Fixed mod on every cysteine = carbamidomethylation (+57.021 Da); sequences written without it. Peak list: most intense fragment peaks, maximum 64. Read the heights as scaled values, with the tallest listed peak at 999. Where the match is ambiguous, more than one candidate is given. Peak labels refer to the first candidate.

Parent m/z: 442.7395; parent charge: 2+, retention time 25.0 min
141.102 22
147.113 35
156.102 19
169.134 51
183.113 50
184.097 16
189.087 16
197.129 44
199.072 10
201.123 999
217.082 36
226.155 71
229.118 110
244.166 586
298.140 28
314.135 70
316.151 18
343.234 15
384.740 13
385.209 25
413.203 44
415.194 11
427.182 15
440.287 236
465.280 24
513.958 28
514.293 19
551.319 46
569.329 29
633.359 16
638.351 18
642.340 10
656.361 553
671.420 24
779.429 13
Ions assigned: {"y1 +K": 147.113, "y2 +P": 244.166, "y3 +V": 343.234, "y4 +P": 440.287, "y5 +E": 569.329, "y6 +S": 656.361, "b2 +DL": 229.118, "b3 +S": 316.151, "y2-H2O": 226.155, "y5-H2O": 551.319, "y6-H2O": 638.351, "b3-H2O": 298.140, "b4-H2O": 427.182, "a2": 201.123, "int(PV-CO)": 169.134, "int(SE-CO)": 189.087, "int(PV)": 197.129, "int(SE-H2O)": 199.072, "int(SE)": 217.082, "int(SEP)": 314.135, "int(SEPV)": 413.203}
Peptide call: DLSEPVPK (0.99)
PTMs: none
Theoretical neutral mass: 883.4651 Da
Precursor mass error: -0.7 ppm
Explained intensity: 91%
Bonds covered: 6 of 7
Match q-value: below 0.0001
Order not fixed by the main ion series: D1-L2

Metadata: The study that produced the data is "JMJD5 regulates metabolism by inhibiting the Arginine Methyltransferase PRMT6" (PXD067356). The study's record names Homo sapiens and Mus musculus. enzyme=trypsin. Run on Orbitrap Fusion Lumos, fragmented with HCD.